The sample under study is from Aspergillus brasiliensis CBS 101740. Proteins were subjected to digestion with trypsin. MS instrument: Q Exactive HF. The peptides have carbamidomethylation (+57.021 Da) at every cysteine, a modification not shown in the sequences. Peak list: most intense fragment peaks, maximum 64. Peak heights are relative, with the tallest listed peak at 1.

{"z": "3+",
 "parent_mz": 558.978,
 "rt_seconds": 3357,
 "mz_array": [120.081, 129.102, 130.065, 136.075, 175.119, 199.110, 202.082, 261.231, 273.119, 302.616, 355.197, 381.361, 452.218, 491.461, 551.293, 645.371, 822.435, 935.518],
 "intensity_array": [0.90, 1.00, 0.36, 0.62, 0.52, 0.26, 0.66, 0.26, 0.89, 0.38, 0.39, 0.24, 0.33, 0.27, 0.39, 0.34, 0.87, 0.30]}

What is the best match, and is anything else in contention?
1. SNALPEKISALVNYR, 0.99

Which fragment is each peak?
175.12: y1; 452.22: y3; 551.29: y4; 822.44: y7; 935.52: y8; 645.37: y11 2+; 202.08: b2; 273.12: b3; 355.20: int PEK; 136.08: Y immonium

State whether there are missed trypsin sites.
1 altogether: after K7.

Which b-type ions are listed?
b2 and b3.

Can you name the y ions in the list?
y1, y3, y4, y7, y8 and y11.

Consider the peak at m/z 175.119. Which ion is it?
The peak at m/z 175.119 is assigned to y1, which represents the last residue (R), charge 1+.